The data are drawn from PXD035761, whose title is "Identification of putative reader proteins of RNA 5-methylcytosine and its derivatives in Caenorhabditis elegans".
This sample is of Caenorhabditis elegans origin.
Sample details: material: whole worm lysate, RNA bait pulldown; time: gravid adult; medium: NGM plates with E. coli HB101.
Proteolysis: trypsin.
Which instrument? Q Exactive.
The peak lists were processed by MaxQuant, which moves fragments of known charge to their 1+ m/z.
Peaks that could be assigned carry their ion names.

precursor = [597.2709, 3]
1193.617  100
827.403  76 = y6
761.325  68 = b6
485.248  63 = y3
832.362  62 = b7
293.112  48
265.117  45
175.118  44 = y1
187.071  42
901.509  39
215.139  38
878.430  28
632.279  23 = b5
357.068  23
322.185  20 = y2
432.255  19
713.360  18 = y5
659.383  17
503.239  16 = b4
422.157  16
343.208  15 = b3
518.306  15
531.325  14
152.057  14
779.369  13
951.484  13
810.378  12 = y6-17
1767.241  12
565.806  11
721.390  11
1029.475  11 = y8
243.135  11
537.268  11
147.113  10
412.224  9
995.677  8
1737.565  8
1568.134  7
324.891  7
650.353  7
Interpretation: RVSC(cam)EEAMNDIYFR
Posterior probability: 0.99
Other candidates: n/a
PTMs: carbamidomethylation on C4
Elemental formula: C75H116N22O25S2
Mass error: -0.8 ppm
Share of listed intensity explained: 42%
Cleavages seen: 10 of 13
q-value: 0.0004
Protein match: Cyclin-dependent kinase 8 (cdk-8, P90866)
Location: 336-349
Taxon: Caenorhabditis elegans
Precursor neutral mass: 1788.791 Da
Order not shown by the fragments: R1-S3, D10-I11